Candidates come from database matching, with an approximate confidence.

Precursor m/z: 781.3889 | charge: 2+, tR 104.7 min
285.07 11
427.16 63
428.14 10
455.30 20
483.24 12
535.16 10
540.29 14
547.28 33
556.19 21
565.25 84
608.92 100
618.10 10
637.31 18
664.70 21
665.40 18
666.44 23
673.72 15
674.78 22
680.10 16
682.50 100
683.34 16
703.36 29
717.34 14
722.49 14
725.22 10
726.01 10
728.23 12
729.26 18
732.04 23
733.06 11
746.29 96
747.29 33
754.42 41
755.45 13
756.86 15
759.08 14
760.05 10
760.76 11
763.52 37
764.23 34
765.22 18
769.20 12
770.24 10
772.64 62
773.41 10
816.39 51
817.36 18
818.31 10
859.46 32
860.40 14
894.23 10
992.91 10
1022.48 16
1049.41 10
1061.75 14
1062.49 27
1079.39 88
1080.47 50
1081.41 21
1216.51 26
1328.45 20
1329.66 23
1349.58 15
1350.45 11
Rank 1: VVFHGYLPNEGDSK 99%
Monoisotopic mass: 1560.7573 Da; Intensity explained: 50%; Cleavages seen: 9 of 13; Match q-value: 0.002; Observed mass: 1560.763 Da; Stretches of unproven order: P8-N9, E10-D12, S13-K14
Assignments:
| m/z | ion |
|---|---|
| 455.30 | a4 |
| 483.24 | b4 |
| 535.16 | y5 |
| 540.29 | b5 |
| 608.92 | y11++ |
| 682.50 | y12++ |
| 703.36 | b6 |
| 729.26 | y7-NH3 |
| 732.04 | y13++ |
| 746.29 | y7 |
| 747.29 | y7 iso1 |
| 772.64 | parent-H2O++ |
| 816.39 | b7 |
| 817.36 | b7 iso1 |
| 859.46 | y8 |
| 860.40 | y8 iso1 |
| 1022.48 | y9 |
| 1079.39 | y10 |
| 1080.47 | y10 iso1 |
| 1216.51 | y11 |
| 1328.45 | b12 |

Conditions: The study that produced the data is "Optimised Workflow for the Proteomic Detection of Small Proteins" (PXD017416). Experimental condition: organism: Bacillus subtilis; strain: 168 trp+; material: cells; extract: Arg-C digest; method: LTQ Orbitrap Elite, CID. Method used for fragmentation: CID. Fragment tolerance: 0.5 m/z.